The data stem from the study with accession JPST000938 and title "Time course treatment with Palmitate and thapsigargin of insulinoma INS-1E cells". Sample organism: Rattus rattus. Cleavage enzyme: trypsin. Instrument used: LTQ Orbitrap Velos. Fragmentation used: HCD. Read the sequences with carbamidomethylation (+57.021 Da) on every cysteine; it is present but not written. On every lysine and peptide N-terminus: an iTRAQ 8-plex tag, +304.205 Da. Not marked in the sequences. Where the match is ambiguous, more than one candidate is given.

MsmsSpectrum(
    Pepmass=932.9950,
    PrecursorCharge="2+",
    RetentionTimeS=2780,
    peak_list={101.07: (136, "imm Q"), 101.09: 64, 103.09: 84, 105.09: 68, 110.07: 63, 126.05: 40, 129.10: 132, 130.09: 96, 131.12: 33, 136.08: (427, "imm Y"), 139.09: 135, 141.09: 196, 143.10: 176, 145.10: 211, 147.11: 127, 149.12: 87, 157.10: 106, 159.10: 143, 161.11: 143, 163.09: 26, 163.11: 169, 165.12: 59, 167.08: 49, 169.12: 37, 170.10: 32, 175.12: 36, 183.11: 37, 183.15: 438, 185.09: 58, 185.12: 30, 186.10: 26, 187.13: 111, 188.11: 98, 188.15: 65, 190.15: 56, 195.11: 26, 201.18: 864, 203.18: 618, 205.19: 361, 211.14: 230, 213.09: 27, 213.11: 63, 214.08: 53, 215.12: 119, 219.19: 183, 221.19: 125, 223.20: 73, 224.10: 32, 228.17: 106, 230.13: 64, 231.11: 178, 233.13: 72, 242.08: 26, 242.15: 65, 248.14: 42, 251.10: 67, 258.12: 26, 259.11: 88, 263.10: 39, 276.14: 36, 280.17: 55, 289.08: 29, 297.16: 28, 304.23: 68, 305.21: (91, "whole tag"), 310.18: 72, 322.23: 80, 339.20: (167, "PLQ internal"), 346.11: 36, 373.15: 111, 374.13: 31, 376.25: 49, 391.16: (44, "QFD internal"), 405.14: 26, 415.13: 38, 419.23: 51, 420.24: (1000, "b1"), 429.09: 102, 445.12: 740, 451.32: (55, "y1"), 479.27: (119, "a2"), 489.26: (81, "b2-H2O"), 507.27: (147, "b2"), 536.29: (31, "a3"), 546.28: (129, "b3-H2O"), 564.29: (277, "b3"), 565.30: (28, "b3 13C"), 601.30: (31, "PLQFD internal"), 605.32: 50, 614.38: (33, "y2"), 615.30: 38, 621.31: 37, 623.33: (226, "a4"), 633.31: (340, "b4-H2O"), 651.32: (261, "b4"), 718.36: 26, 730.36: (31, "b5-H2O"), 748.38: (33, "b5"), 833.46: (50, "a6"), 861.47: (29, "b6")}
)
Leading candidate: DSGSPLQFDYK (0.99)
Mods: only the fixed ones | Formula: C70[13C]14H129N19[15N]2O26 | Calculated monoisotopic mass: 1863.9828 Da | Intensity explained: 31% | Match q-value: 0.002